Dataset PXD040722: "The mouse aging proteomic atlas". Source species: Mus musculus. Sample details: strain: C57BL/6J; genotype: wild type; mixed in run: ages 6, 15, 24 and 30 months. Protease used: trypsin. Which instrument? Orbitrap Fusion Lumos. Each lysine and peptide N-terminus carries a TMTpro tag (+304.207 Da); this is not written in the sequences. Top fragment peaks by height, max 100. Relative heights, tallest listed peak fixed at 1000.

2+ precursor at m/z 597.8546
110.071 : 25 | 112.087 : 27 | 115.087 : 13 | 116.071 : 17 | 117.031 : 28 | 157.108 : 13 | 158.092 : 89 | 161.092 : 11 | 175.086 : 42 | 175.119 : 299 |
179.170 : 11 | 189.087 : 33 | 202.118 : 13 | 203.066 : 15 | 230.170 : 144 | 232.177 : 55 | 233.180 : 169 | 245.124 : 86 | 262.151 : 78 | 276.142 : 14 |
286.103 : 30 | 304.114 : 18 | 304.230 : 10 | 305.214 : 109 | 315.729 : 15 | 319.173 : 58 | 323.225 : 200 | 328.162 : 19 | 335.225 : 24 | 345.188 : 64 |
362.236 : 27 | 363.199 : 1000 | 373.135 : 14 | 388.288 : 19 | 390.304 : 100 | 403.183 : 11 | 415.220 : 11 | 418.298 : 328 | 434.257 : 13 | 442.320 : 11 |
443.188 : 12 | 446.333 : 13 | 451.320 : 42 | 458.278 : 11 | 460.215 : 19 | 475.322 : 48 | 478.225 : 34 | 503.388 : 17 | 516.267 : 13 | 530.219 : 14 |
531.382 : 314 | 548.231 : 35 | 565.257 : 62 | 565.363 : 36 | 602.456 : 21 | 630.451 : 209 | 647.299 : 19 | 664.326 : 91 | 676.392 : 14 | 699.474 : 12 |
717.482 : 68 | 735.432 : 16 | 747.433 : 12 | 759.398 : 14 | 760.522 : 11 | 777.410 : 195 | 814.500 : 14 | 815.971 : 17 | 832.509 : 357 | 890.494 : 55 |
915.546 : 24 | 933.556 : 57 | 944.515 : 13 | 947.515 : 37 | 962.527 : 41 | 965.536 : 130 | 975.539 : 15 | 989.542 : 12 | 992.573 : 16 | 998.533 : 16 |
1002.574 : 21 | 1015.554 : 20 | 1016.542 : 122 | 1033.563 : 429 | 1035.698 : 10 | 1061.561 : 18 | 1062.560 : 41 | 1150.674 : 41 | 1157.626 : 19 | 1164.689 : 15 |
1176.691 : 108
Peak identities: 175.119 (y1+); 262.151 (y2+); 363.199 (y3+); 478.225 (y4+); 565.257 (y5+); 664.326 (y6+); 777.410 (y7+); 418.298 (b1+); 531.382 (b2+); 630.451 (b3+); 717.482 (b4+); 832.509 (b5+); 933.556 (b6+); 157.108 (y1-H2O+); 158.092 (y1-NH3+); 245.124 (y2-NH3+); 345.188 (y3-H2O+); 460.215 (y4-H2O+); 548.231 (y5-NH3+); 647.299 (y6-NH3+); 759.398 (y7-H2O+); 699.474 (b4-H2O+); 814.500 (b5-H2O+); 915.546 (b6-H2O+); 1002.574 (b7-H2O+); 390.304 (a1+); 503.388 (a2+); 602.456 (a3+); 161.092 (internal-TS-CO); 189.087 (internal-TS); 203.066 (internal-SD); 286.103 (internal-SDT-H2O); 304.114 (internal-SDT); 403.183 (internal-VSDT); 415.220 (internal-LVSD); 112.087 (immonium R-NH3); 305.214 (intact tag)
Peptide candidates:
#1 LLVSDTSR: firm, 99%
Modified residues: only the fixed ones
Chemical formula: C45[13C]7H92N12[15N]2O17
Mass error: +0.5 ppm
Bonds covered: 7 of 7
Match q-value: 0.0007
Taxon: Mus musculus
Neutral mass: 1193.695 Da